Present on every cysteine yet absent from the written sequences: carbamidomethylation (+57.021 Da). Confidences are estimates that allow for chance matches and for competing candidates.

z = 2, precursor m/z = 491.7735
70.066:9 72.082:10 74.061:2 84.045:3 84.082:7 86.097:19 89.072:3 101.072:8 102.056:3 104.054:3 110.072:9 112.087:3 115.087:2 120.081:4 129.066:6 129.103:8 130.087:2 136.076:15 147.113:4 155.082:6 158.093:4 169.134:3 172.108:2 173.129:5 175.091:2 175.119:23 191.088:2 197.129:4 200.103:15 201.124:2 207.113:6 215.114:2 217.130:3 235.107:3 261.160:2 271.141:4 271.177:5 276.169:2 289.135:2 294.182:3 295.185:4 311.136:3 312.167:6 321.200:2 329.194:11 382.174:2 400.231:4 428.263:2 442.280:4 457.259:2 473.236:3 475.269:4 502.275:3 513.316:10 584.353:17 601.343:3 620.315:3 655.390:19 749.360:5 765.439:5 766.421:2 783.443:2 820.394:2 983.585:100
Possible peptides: {"GAAQAAALPGR": 0.99}
PTMs: none
Chemical formula: C41H71N15O13
Explained intensity: 40%
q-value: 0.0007
Protein match: Phosphoserine phosphatase 1 (pspA7, A0ABY3ZAD1)
What each peak is: {"y1 +R": 175.119, "y3 +PG": 329.194, "y4 +L": 442.280, "y5 +A": 513.316, "y6 +A": 584.353, "y7 +A": 655.390, "y8 +Q": 783.443, "b2 +GA": 129.066, "b3 +A": 200.103, "y1-17": 158.093, "y2-17": 215.114, "y3-17": 312.167, "y8-17": 766.421, "b4-17": 311.136, "b5-17": 382.174, "a2": 101.072, "a3": 172.108, "internal-AAQ": 271.141, "Imm-P": 70.066, "Imm-Q-17": 84.045, "Imm-L/I": 86.097, "Imm-R-17": 112.087}

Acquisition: Sample species: Streptomyces rimosus subsp. rimosus. Proteolytic enzyme: trypsin. The peptides were measured on Q Exactive HF. The software merged each recognised isotope cluster into one peak at charge 1.